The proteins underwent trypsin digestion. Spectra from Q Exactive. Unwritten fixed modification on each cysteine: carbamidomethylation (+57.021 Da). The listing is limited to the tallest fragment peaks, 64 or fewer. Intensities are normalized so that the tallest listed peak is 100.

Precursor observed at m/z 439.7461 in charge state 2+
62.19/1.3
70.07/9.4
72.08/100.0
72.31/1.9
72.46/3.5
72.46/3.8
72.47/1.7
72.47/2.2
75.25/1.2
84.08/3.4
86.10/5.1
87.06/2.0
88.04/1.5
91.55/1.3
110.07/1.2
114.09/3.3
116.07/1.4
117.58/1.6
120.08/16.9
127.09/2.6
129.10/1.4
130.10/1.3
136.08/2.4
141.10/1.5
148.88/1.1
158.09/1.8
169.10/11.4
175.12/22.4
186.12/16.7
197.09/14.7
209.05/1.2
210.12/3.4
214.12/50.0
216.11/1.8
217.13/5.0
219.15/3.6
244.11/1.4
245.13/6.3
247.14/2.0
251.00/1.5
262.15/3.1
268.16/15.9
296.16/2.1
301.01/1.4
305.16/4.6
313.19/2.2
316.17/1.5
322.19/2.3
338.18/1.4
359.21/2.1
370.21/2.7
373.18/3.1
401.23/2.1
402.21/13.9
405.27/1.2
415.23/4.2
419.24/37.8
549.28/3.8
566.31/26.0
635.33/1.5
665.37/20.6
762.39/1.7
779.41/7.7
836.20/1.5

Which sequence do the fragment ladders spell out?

The neutral mass of the precursor (m/z 439.7461, 2+) is 877.478 Da.

We read the y series from the C-terminus, starting from water plus a proton (19.018):
y1 175.12: +156.10 = R
y2 322.19: +147.07 = F
y3 419.24: +97.05 = P
y4 566.31: +147.07 = F
y5 665.37: +99.06 = V
y6 779.41: +114.04 = N
MH+ exceeds the last y ion by 99.07, corresponding to V

The b series goes from the N-terminus, and its starting value is a proton (1.007):
b2 214.12: +213.11 = a gap that fits G + R, or N + V (order open)
b3 313.19: +99.07 = V

With a calculated mass of 877.481 Da, VNVFPFR is the matched peptide.

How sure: very high, 99%
Ions assigned: y1 = 175.12; y2 = 322.19; y3 = 419.24; y4 = 566.31; y5 = 665.37; y6 = 779.41; b2 = 214.12; b3 = 313.19; y1-NH3 = 158.09; y2-NH3 = 305.16; y3-H2O = 401.23; y3-NH3 = 402.21; y4-NH3 = 549.28; y6-NH3 = 762.39; b2-NH3 = 197.09; b3-NH3 = 296.16; a2 = 186.12; internal-FP-CO = 217.13; internal-VF-CO = 219.15; internal-FP = 245.13; internal-VF = 247.14; P immonium = 70.07; V immonium = 72.08; N immonium = 87.06; F immonium = 120.08